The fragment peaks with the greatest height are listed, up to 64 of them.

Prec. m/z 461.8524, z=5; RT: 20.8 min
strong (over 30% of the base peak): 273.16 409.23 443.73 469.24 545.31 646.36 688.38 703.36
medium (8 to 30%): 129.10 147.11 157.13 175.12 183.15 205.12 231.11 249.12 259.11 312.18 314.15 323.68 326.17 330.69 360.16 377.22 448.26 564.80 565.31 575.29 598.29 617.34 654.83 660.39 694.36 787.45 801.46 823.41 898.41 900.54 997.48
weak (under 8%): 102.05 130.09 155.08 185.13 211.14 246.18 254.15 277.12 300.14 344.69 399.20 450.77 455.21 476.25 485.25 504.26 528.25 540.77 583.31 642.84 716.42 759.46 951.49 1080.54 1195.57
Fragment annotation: 703.36 y12^2; 409.23 y3; 688.38 b6; 469.24 y12^3; 205.12 y3^2; 694.36 y6; 598.29 y10^2; 801.46 b7; 823.41 y7; 654.83 y11^2; 183.15 PL-CO internal; 326.17 PLD internal; 175.12 y1; 660.39 a6; 157.13 a2; 312.18 y2; 504.26 SRPY internal; 455.21 PLDE internal; 344.69 b6^2; 1195.57 y10; 476.25 y8^2; 540.77 y9^2; 185.13 b2; 211.14 PL internal; 102.05 imm. E; 951.49 y8; 450.77 b8^2; 1080.54 y9; 583.31 PLDEK internal; 254.15 b3-H2O
Top hit: IASRPYIVPLDEKEEGVPHR
ID confidence: very strong
Close rivals: none in contention
Modifications: none
Monoisotopic mass: 2304.2226 Da
Intensity explained: 47%
Backbone bonds with an ion: 13 of 19
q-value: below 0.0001
Source protein: NUDIX hydrolase (Amuc_0278, B2UMR4)
Another precursor seems to contribute: EFTPAMVK, charge 2, m/z 461.74; its peaks: 147.11 y1; 246.18 y2; 277.12 b2; 377.22 y3; 448.26 y4; 545.31 y5; 646.36 y6

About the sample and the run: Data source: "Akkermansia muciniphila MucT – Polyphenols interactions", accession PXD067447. The material is from Akkermansia muciniphila ATCC BAA-835. Recorded for this sample: strain: MucT (ATCC BAA-835); material: cells; medium: basal medium; treatment: vehicle control; time: 21 h. Protease for the digest: trypsin. The instrument was Orbitrap Exploris 480, and the fragmentation method was HCD.